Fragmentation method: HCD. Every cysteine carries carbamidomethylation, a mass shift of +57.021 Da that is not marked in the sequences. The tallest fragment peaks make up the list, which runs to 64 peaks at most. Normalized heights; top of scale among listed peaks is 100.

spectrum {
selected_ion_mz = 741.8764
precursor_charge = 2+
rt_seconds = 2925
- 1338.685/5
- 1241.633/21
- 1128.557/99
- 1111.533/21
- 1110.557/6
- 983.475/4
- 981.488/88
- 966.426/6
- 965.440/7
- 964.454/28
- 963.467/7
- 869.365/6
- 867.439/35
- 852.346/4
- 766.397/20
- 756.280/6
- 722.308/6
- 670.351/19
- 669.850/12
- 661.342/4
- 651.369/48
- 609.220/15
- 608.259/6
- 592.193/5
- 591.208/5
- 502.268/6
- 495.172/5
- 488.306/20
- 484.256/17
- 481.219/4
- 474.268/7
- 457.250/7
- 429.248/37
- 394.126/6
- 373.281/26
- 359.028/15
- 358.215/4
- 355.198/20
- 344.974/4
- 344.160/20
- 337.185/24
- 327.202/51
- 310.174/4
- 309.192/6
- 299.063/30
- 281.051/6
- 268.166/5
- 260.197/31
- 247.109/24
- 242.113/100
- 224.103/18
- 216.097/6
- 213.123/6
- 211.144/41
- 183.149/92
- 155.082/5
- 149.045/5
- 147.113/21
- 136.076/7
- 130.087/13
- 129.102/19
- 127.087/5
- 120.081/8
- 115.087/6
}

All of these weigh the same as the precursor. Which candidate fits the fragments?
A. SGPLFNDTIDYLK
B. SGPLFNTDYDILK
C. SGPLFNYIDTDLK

(B)
Matched b and y ions stand at 12 for A, 15 for B and 11 for C.

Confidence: 0.99
What each peak is: 147.113 -> y1; 260.197 -> y2; 373.281 -> y3; 488.306 -> y4; 651.369 -> y5; 766.397 -> y6; 867.439 -> y7; 981.488 -> y8; 1128.557 -> y9; 1241.633 -> y10; 1338.685 -> y11; 669.850 -> y11^2; 242.113 -> b3; 355.198 -> b4; 502.268 -> b5; 129.102 -> y1-H2O; 130.087 -> y1-NH3; 963.467 -> y8-H2O; 964.454 -> y8-NH3; 1110.557 -> y9-H2O; 1111.533 -> y9-NH3; 661.342 -> y11-NH3^2; 224.103 -> b3-H2O; 337.185 -> b4-H2O; 484.256 -> b5-H2O; 327.202 -> a4; 474.268 -> a5; 127.087 -> internal GP-CO; 155.082 -> internal GP; 183.149 -> internal PL-CO; 211.144 -> internal PL; 216.097 -> internal NT; 268.166 -> internal GPL; 358.215 -> internal PLF; 394.126 -> internal DYD; 495.172 -> internal TDYD; 120.081 -> imm(F); 136.076 -> imm(Y); 670.351 -> y11^2 M+1